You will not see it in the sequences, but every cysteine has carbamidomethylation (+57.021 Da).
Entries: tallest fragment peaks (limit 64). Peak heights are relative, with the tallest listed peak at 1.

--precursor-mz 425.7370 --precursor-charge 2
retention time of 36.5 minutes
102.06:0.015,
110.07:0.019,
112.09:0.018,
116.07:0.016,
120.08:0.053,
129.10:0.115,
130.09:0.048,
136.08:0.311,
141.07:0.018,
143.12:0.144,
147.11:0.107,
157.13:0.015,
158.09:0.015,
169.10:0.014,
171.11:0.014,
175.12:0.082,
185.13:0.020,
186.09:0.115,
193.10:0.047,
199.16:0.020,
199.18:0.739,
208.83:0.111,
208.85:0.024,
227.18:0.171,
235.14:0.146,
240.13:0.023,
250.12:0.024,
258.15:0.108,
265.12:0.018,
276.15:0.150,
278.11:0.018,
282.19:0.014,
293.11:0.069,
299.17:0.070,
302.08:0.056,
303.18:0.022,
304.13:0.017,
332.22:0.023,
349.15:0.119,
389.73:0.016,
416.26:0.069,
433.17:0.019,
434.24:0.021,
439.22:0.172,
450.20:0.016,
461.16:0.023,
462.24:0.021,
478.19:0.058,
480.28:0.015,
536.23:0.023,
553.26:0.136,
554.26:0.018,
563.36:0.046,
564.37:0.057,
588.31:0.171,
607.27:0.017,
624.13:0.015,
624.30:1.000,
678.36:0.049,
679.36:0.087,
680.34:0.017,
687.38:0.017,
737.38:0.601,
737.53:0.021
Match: ILANYEK
How sure: 99%
Mods: none
Chemical formula: C39H63N9O12
Bonds covered: 6 of 6
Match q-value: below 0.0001
Species: Liquorilactobacillus hordei
Neutral mass: 849.459 Da
Annotation: imm. E (102.06); y_1-18 (129.10); y_1-17 (130.09); imm. Y (136.08); y_1 (147.11); internal LA-28 (157.13); internal AN-28 (158.09); internal LA (185.13); internal AN (186.09); a_2 (199.18); b_2 (227.18); internal NY-28 (250.12); y_2-18 (258.15); internal YE-28 (265.12); y_2 (276.15); internal NY (278.11); internal YE (293.11); internal LAN (299.17); internal ANY (349.15); y_3 (439.22); internal LANY (462.24); internal ANYE (478.19); y_4-17 (536.23); y_4 (553.26); y_5-17 (607.27); y_5 (624.30); y_6 (737.38)

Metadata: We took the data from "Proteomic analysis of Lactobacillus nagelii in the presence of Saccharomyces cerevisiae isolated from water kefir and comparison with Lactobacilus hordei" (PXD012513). Conditions of this sample: organism: Liquorilactobacillus hordei; strain: TMW 1.1822; material: whole culture cells; treatment: none (single culture); time: 10 hour; medium: water kefir medium. Proteolytic enzyme: trypsin. Instrument = Q Exactive HF; fragmentation = HCD.